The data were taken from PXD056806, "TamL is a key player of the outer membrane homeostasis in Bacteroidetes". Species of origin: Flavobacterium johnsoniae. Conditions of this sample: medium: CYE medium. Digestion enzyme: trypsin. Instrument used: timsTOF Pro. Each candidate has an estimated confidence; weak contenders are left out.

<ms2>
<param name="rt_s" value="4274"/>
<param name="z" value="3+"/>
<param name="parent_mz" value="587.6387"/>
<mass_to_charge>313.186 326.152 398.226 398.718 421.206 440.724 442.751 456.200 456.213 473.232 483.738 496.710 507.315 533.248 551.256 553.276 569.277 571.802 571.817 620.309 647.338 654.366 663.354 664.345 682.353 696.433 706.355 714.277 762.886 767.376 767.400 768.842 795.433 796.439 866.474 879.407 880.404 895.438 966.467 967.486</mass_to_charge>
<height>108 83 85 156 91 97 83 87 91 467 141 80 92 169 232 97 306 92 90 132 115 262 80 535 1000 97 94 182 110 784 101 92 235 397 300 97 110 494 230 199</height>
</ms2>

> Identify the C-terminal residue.
K, that is, lysine.

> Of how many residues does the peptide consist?
Residues: 16.

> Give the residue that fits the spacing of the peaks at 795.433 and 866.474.
The interval measures 71.041 and matches alanine (A), residue mass 71.037.

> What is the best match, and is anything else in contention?
AHASTTIIAQFFPNDK - firm, 99%

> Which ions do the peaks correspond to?
473.23 is y4, 620.31 is y5, 767.38 is y6, 895.44 is y7, 966.47 is y8, 483.74 is y8(2+), 647.34 is y11(2+), 569.28 is b6, 682.35 is b7, 795.43 is b8, 398.23 is b8(2+), 866.47 is b9, 456.21 is y4-17, 551.26 is b6-18, 664.35 is b7-18, 313.19 is internal IAQ

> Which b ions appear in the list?
b6, b7, b8 and b9.